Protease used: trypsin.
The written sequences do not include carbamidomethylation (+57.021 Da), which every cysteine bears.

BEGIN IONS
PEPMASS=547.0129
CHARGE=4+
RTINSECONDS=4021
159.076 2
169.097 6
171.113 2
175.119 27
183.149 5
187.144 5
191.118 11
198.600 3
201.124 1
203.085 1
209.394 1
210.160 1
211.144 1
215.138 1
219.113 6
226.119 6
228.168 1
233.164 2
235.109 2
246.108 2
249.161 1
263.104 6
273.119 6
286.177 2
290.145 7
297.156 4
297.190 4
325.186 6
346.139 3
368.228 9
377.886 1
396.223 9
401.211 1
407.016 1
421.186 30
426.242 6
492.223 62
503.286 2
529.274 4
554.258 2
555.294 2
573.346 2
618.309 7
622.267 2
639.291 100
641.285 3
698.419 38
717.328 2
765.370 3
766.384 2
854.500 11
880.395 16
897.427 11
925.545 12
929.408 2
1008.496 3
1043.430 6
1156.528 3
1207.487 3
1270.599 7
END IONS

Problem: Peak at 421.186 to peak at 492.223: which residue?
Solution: gap=71.037; residue=alanine (A); residue mass=71.037

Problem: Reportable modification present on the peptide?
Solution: No, none to report.

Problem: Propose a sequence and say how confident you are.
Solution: KVSTSDFDKFDYIFAMDR (0.99)

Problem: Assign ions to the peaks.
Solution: 175.12 (y1), 191.12 (internal FA-CO), 203.09 (internal AM), 210.16 (b2-H2O), 211.14 (b2-NH3), 219.11 (internal FA), 228.17 (b2), 235.11 (internal DF-CO), 263.10 (internal DF), 273.12 (y2-NH3), 290.15 (y2), 297.19 (b3-H2O), 421.19 (y3), 492.22 (y4), 503.29 (b5), 554.26 (internal KFDY), 618.31 (b6), 622.27 (y5-NH3), 639.29 (y5), 717.33 (b12(2+)), 765.37 (b7), 880.40 (b8), 897.43 (y7-H2O), 1008.50 (b9), 1270.60 (b11)

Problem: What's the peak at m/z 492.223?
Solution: The peak at m/z 492.223 is assigned to y4, which represents the last 4 residues (AMDR), charge 1+.